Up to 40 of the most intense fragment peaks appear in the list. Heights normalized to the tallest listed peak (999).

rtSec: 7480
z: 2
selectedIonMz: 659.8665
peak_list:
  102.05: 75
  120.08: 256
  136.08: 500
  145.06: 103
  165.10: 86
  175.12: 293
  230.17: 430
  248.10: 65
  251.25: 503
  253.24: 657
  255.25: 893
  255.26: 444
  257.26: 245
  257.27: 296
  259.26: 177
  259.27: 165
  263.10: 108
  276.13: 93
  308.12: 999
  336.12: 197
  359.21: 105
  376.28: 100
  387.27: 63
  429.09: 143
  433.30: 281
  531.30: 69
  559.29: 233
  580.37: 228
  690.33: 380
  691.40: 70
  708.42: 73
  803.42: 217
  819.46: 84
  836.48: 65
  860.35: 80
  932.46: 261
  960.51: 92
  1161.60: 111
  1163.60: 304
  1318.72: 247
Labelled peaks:
102.05	E immonium
175.12	y1
230.17	tag ion
359.21	b1
387.27	y3
531.30	a3
559.29	b3
690.33	b4
803.42	b5
932.46	b6
960.51	y8
1318.72	prec
What it could be:
#1 [TMT6plex]-EAEMLEVLR, 99%
Elemental formula: C54[13C]4H100N13[15N]O18S
Mass error: +1.5 ppm
Share of listed intensity explained: 25%
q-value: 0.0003
Protein: Oxygen-dependent coproporphyrinogen-III oxidase, mitochondrial (A0A3Q2EG19)
Organism: Cyprinodon variegatus
Neutral mass: 1317.718 Da
Stretches of unproven order: A2-E3, V7-L8

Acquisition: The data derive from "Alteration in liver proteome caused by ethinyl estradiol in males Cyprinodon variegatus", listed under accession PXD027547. This one is from Cyprinodon variegatus. Proteins were subjected to digestion with trypsin. Acquisition was done on LTQ Orbitrap Elite.